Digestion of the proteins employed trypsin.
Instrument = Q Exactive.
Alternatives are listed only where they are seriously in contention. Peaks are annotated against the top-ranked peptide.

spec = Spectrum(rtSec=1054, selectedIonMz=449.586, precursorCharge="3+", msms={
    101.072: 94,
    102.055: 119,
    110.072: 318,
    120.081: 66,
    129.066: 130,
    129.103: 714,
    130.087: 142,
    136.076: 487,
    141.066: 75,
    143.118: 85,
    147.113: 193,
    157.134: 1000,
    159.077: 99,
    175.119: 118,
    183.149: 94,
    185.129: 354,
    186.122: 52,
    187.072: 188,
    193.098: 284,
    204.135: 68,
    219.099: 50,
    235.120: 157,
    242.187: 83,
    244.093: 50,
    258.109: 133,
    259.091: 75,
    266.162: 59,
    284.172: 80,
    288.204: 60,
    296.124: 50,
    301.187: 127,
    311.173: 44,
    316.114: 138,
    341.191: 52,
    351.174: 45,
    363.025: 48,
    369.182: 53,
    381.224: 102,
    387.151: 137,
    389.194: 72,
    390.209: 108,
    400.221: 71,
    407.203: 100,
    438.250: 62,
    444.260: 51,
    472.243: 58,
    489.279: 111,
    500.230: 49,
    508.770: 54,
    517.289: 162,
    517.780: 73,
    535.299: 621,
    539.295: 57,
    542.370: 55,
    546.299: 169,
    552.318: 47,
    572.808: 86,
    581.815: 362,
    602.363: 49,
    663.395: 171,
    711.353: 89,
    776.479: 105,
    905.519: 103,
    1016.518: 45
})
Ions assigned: 101.072 is int AG-CO; 102.055 is E immonium; 110.072 is H immonium; 129.066 is int AG; 129.103 is y1-H2O; 130.087 is y1-NH3; 147.113 is y1; 157.134 is a2; 159.077 is int GE-CO; 185.129 is b2; 187.072 is int GE; 235.120 is int PH; 242.187 is int LK; 258.109 is int AGE; 259.091 is int EE; 266.162 is y2-H2O; 284.172 is y2; 316.114 is int GEE; 381.224 is y3; 387.151 is int AGEE; 389.194 is int PGPH; 438.250 is y4; 444.260 is y8-H2O²⁺; 517.780 is y9²⁺; 535.299 is y5; 546.299 is y10²⁺; 572.808 is y11-H2O²⁺; 581.815 is y11²⁺; 663.395 is y6; 776.479 is y7; 905.519 is y8
Best candidate: ALAGEELKPGPHK
ID confidence: 99%
Modifications: none | Cleavages seen: 11 of 12 | Termini: one end was not made by the enzyme | Stretches of unproven order: A1-L2